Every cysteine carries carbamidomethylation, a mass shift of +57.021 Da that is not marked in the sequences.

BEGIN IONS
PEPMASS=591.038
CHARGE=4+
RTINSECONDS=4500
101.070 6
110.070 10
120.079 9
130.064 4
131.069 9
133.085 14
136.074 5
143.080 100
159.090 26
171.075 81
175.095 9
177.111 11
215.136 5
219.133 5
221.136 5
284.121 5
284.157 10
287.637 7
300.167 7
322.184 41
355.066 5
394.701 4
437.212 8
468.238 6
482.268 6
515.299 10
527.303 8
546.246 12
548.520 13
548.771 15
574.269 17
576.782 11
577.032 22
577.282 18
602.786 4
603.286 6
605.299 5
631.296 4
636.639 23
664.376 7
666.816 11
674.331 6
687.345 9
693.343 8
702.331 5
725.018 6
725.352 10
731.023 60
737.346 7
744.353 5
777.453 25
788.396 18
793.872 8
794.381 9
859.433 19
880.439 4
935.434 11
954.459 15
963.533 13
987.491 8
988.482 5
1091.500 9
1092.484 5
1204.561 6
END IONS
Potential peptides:
1. GP(ox)P(ox)GLPAH(ox)LDEELQATLHDFR [tentative]
2. GP(ox)P(ox)GLP(ox)AHLDEELQATLHDFR [doubtful]
The site of the modification is ambiguous.
Neutral mass: 2360.123 Da
Assignments for the first candidate: {"imm. Q": 101.070, "imm. H": 110.070, "imm. F": 120.079, "a2": 143.080, "b2": 171.075, "int(TL)": 215.136, "b3": 284.121, "int(P(ox)GL)": 284.157, "y4²⁺": 287.637, "y2": 322.184, "y6²⁺": 394.701, "y3": 437.212, "y19⁴⁺": 548.520, "y19⁴⁺ 13C": 548.771, "y4": 574.269, "y20⁴⁺": 576.782, "y20⁴⁺ 13C": 577.032, "y20⁴⁺ 13C2": 577.282, "int(P(ox)GLPAH(ox))": 605.299, "y16³⁺": 636.639, "y17³⁺": 674.331, "y5": 687.345, "y18³⁺": 693.343, "y19³⁺": 731.023, "y12²⁺": 737.346, "y6": 788.396, "y7": 859.433, "y16²⁺": 954.459, "y8": 987.491}

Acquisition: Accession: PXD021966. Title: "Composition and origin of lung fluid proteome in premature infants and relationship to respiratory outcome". Taxon: Homo sapiens. Conditions of this sample: material: tracheal aspirate; clinical group: intubated premature infant with lung injury. Digestion: trypsin. Fragmentation: HCD; instrument: Q Exactive.